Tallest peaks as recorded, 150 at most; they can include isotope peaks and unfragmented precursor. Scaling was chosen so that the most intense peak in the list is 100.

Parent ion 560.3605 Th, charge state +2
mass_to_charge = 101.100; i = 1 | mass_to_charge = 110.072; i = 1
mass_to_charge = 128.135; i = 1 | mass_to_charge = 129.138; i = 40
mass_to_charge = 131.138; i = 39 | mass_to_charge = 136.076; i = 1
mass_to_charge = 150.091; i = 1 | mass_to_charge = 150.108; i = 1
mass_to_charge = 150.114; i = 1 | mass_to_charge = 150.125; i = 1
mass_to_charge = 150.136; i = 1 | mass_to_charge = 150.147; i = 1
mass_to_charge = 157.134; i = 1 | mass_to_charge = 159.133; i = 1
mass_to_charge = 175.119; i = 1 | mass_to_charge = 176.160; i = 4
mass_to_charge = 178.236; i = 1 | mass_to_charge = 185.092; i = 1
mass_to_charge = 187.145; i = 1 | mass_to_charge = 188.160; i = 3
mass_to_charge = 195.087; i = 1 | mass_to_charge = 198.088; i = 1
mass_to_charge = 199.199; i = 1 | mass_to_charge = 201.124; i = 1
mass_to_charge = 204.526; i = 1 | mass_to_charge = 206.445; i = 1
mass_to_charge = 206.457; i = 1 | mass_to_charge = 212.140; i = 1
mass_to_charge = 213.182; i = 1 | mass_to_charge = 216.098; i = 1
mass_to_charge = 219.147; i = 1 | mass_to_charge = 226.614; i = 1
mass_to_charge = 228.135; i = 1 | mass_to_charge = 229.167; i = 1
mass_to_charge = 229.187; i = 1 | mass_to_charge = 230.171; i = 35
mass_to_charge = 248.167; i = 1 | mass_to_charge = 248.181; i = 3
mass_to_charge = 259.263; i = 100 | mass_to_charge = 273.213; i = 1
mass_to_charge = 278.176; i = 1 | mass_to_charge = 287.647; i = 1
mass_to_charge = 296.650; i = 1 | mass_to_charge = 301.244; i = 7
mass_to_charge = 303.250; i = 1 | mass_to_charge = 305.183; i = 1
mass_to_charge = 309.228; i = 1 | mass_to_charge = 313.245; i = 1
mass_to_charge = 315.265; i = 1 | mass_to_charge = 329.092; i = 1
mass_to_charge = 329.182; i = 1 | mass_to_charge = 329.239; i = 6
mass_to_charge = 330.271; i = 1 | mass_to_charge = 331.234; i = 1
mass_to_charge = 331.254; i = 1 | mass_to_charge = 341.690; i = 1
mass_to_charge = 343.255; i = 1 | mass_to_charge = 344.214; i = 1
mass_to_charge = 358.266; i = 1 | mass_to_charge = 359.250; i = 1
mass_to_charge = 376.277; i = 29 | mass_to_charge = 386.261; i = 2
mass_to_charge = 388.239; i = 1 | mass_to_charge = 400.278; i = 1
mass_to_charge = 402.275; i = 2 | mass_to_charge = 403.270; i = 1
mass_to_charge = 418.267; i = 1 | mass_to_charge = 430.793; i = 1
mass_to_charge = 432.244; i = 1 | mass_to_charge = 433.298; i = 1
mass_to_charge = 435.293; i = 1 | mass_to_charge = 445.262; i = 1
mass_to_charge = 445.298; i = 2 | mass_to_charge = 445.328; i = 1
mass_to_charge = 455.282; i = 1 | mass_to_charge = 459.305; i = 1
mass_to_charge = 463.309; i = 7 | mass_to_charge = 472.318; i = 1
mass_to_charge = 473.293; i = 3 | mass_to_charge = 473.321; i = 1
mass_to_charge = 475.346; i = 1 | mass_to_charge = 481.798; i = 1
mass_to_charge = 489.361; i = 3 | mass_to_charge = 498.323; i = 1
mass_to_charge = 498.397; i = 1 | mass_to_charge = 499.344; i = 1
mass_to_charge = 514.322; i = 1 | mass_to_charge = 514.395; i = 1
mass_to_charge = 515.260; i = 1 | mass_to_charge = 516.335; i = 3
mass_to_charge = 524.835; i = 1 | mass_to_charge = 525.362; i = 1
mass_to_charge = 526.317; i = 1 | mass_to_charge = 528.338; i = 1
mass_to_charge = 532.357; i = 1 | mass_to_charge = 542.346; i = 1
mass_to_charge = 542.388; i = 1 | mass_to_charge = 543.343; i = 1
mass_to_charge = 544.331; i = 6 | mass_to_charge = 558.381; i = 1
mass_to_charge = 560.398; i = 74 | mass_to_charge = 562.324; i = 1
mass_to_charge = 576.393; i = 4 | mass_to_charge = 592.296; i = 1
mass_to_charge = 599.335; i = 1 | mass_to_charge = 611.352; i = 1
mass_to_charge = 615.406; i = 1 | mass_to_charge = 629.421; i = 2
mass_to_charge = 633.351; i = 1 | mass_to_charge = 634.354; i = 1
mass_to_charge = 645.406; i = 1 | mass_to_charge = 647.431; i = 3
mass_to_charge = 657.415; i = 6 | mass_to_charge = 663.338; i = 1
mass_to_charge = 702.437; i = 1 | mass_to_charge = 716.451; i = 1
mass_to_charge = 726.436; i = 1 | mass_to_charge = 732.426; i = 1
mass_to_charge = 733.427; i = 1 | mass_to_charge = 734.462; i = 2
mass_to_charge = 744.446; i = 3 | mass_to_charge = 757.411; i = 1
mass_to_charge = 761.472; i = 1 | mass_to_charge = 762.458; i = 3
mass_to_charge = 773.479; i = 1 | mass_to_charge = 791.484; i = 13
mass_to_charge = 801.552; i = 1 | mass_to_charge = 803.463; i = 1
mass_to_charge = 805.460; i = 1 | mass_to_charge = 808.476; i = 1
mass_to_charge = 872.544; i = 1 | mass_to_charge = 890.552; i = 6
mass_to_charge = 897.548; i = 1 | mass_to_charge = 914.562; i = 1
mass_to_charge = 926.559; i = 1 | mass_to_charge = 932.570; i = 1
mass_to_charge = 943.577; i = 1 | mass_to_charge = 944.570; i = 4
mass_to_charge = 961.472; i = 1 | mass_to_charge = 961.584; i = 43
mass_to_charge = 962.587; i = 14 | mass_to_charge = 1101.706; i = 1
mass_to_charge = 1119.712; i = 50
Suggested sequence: [TMT6plex]-VGSALSK[TMT6plex]
ID confidence: 0.99
PTMs: a TMT 6/10/11-plex tag on the N-terminus and a TMT 6/10/11-plex tag on K7; Molecular formula: C44[13C]8H92N10[15N]2O14; Error: -0.1 ppm; Explained intensity: 47%; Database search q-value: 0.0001; Organism: Bacillus subtilis; Measured neutral mass: 1118.706 Da
Identified fragments: 128.135 (tag reporter); 129.138 (tag reporter); 131.138 (tag reporter); 198.088 (int GSA-H2O); 216.098 (int GSA); 230.171 (whole tag); 301.244 (a1); 329.182 (int GSAL); 329.239 (b1); 358.266 (a2); 359.250 (y1-NH3); 376.277 (y1); 386.261 (b2); 445.298 (a3); 455.282 (b3-H2O); 463.309 (y2); 473.293 (b3); 516.335 (a4); 526.317 (b4-H2O); 544.331 (b4); 558.381 (y3-H2O); 576.393 (y3); 629.421 (y4-H2O); 647.431 (y4); 657.415 (b5); 716.451 (y5-H2O); 726.436 (b6-H2O); 734.462 (y5); 744.446 (b6); 773.479 (y6-H2O); 791.484 (y6); 1119.712 (precursor)

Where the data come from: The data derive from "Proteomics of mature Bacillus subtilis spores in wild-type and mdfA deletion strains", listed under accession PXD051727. The biological material was derived from Bacillus subtilis PY79. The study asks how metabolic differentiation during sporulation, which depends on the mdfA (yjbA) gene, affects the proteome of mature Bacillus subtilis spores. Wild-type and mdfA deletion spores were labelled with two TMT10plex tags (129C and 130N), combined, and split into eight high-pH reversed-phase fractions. Sample conditions: strain: PY79; material: mature spores; extract: high pH reversed-phase peptide fraction; fraction: 6. Digested with trypsin. The peptides were measured on Orbitrap Fusion.